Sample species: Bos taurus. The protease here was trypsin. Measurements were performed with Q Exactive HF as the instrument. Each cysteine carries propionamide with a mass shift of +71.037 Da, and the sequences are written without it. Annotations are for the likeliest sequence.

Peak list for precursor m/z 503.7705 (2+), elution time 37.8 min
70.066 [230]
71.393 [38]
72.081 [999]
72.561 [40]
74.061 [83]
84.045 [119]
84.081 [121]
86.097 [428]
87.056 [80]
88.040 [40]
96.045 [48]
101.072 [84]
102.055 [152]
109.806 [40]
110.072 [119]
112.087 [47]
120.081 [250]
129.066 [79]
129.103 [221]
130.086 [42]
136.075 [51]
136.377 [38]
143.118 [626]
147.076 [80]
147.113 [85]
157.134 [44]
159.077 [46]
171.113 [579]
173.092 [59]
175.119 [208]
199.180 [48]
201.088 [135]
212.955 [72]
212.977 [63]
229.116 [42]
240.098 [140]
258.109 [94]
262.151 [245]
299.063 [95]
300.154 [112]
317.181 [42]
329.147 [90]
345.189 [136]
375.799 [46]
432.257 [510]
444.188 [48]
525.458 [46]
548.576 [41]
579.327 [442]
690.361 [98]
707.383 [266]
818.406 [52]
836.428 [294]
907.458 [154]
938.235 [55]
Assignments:
m/z 72.08: immonium V
m/z 84.05: immonium E-H2O
m/z 86.10: immonium L/I
m/z 101.07: immonium Q
m/z 102.06: immonium E
m/z 112.09: immonium R-NH3
m/z 120.08: immonium F
m/z 143.12: a2
m/z 171.11: b2
m/z 173.09: int. AE-CO
m/z 175.12: y1
m/z 201.09: int. AE
m/z 240.10: int. EQ-H2O
m/z 258.11: int. EQ
m/z 262.15: y2
m/z 300.15: b3
m/z 329.15: int. AEQ
m/z 345.19: y6-H2O 2+
m/z 432.26: y4
m/z 579.33: y5
m/z 690.36: y6-NH3
m/z 707.38: y6
m/z 818.41: y7-H2O
m/z 836.43: y7
m/z 907.46: y8
Call: VAEQFGISR (firm, 99%)
PTMs: none
Molecular formula: C44H71N13O14
Calculated mass: 1005.5243 Da
Precursor mass error: +2.1 ppm
Cleavages seen: 7 of 8
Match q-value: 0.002
Protein match: Acetyl-CoA acyltransferase 1 (ACAA1, Q3ZC41)
Protein positions: 188-196
Species: Bos taurus
Neutral mass: 1005.526 Da